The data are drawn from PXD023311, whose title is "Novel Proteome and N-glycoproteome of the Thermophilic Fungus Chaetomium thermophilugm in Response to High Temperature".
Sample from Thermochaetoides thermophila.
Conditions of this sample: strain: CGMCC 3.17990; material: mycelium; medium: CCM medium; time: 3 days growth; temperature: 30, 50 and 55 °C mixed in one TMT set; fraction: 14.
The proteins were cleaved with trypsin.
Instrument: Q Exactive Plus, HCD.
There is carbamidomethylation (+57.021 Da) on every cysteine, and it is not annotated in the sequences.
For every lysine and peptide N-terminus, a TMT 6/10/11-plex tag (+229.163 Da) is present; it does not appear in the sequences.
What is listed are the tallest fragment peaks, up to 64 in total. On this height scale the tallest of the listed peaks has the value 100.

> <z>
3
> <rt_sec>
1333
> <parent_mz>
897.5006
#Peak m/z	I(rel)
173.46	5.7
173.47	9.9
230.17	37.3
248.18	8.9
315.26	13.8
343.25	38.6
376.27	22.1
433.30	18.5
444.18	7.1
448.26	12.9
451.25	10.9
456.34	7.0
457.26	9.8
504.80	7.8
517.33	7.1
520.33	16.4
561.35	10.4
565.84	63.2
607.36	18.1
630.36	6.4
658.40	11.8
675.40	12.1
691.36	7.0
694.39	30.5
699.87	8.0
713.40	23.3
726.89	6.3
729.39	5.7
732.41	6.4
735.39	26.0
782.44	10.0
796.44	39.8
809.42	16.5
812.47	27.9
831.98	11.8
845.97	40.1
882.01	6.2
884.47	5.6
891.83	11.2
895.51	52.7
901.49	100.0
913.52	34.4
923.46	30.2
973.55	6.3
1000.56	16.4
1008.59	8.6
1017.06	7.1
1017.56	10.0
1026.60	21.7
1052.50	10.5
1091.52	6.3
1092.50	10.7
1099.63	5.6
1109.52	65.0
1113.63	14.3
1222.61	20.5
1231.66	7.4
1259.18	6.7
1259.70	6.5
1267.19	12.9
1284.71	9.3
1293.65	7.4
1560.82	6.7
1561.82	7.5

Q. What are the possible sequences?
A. IISDKN[Deamidated]EFGQVVPENGQK 98%

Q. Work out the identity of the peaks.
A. 376.27 is y1 +K, 561.35 is y3 +GQ, 675.40 is y4 +N, 901.49 is y6 +PE, 451.25 is y6++, 1000.56 is y7 +V, 1099.63 is y8 +V, 1284.71 is y10 +GQ, 1560.82 is y12 +EF, 1017.06 is y14++ +KN[Deamidated], 343.25 is b1 +I, 456.34 is b2 +I, 658.40 is b4 +SD, 565.84 is b6++ +KN[Deamidated], 630.36 is b7++ +E, 732.41 is b9++ +FG, 796.44 is b10++ +Q, 845.97 is b11++ +V, 895.51 is b12++ +V, 884.47 is y6-NH3, 315.26 is a1, 891.83 is precursor-NH3+++, 230.17 is cleaved tag, 1017.56 is y14++ 13C, 1561.82 is y12 13C

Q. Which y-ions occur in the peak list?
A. y1, y3, y4, y6, y7, y8, y10, y12 and y14.

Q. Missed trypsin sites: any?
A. 1 altogether: after K5.

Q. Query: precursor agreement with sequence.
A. theoretical_mz=897.5038; error=-3.6 ppm.

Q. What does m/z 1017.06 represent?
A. Peak at m/z 1017.06, assigned y14++: the last 14 residues (KNEFGQVVPENGQK), charge 2+.